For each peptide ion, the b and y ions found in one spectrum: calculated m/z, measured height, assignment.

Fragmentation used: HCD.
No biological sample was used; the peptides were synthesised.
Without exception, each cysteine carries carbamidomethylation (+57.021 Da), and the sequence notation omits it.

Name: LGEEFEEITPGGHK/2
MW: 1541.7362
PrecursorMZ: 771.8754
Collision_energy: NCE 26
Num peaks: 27
147.11 50 y1
171.11 110 b2
284.17 50 y2
300.16 190 b3
341.19 20 y3
398.21 50 y4
429.20 270 b4
495.27 999 y5
557.78 60 y10 2+
576.27 130 b5
596.32 699 y6
622.30 110 y11 2+
686.82 140 y12 2+
698.82 20 b13 2+
705.31 120 b6
709.40 350 y7
715.33 270 y13 2+
834.35 200 b7
838.44 490 y8
947.44 120 b8
967.48 589 y9
1048.48 120 b9
1114.55 500 y10
1243.60 140 y11
1372.64 20 y12
1396.64 30 b13
1429.66 30 y13

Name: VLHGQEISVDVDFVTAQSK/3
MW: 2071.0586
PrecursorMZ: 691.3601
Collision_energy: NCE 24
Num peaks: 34
147.11 50 y1
234.14 120 y2
362.20 130 y3
389.22 50 b7 2+
390.72 40 y7 2+
432.73 90 b8 2+
433.24 320 y4
448.23 30 y8 2+
482.27 40 b9 2+
497.76 50 y9 2+
534.29 699 y5
535.30 140 b5
539.78 639 b10 2+
589.31 40 b11 2+
633.36 609 y6
646.83 400 b12 2+
664.34 180 b6
720.36 140 b13 2+
769.90 50 b14 2+
777.43 460 b7
780.43 480 y7
820.42 40 b15 2+
833.42 70 y15 2+
864.46 260 b8
895.45 999 y8
963.53 170 b9
994.52 210 y9
1078.55 519 b10
1109.55 420 y10
1177.62 60 b11
1208.62 60 y11
1292.65 170 b12
1295.65 80 y12
1439.72 60 b13

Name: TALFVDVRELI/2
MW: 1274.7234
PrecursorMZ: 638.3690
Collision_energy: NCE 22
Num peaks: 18
132.10 160 y1
173.09 549 b2
245.19 260 y2
286.18 819 b3
433.24 430 b4
451.76 80 b8 2+
516.28 350 b9 2+
530.33 200 y4
532.31 230 b5
552.33 480 y9 2+
572.82 579 b10 2+
629.40 240 y5
744.43 669 y6
843.49 929 y7
990.56 999 y8
1031.55 290 b9
1103.65 330 y9
1144.64 140 b10

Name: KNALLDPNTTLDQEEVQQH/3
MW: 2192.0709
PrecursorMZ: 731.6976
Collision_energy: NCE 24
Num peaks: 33
156.08 562 y1
243.15 62 b2
284.14 125 y2
412.19 500 y3
427.27 125 b4
449.21 125 y7 2+
484.26 187 b9 2+
506.72 125 y8 2+
511.26 500 y4
534.79 125 b10 2+
540.35 687 b5
563.26 187 y9 2+
591.33 125 b11 2+
613.79 62 y10 2+
640.30 687 y5
648.84 125 b12 2+
655.38 874 b6
712.87 125 b13 2+
769.35 687 y6
769.86 250 y13 2+
777.39 250 b14 2+
841.92 187 b15 2+
866.47 250 b8
891.45 125 b16 2+
897.41 312 y7
967.52 187 b9
1012.43 999 y8
1019.51 62 b18 2+
1068.57 312 b10
1125.52 250 y9
1181.65 187 b11
1226.56 125 y10
1296.68 62 b12

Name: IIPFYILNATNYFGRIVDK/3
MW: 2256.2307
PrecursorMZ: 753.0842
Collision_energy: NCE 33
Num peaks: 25
147.11 333 y1
227.18 456 b2
262.14 296 y2
361.21 49 y3
417.75 37 y7 2+
474.29 49 y4
499.28 37 y8 2+
606.82 123 y10 2+
634.36 222 b5
642.34 123 y11 2+
687.41 284 y6
699.36 308 y12 2+
755.90 740 y13 2+
812.45 395 y14 2+
834.48 271 y7
893.98 999 y15 2+
967.51 395 y16 2+
997.55 321 y8
998.56 173 b17 2+
1016.04 728 y17 2+
1111.59 247 y9
1212.64 247 y10
1283.67 197 y11
1397.72 308 y12
1510.80 173 y13

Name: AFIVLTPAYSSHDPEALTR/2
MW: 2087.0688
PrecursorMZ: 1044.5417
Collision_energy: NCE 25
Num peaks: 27
175.12 30 y1
219.11 80 b2
276.17 10 y2
332.20 250 b3
389.25 10 y3
431.27 340 b4
460.29 50 y4
544.35 200 b5
645.40 320 b6
686.38 460 y6
722.35 300 y13 2+
772.87 220 y14 2+
801.41 40 y7
813.49 10 b8
829.41 190 y15 2+
878.95 180 y16 2+
935.49 100 y17 2+
938.47 70 y8
976.55 20 b9
1025.50 50 y9
1112.53 140 y10
1275.60 60 y11
1346.63 40 y12
1402.70 180 b13
1443.69 999 y13
1544.73 260 y14
1657.82 90 y15

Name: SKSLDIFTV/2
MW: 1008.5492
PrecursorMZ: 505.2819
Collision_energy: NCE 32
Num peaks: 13
118.09 470 y1
216.13 260 b2
219.13 999 y2
266.14 20 b5 2+
303.17 60 b3
366.20 60 y3
396.22 10 b7 2+
416.25 80 b4
446.74 40 b8 2+
531.28 360 b5
644.36 559 b6
791.43 330 b7
892.48 100 b8

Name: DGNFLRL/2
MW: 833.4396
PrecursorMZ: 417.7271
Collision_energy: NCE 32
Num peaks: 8
132.10 160 y1
173.06 310 b2
287.10 190 b3
288.20 999 y2
401.29 759 y3
548.36 919 y4
662.40 410 y5
719.42 70 y6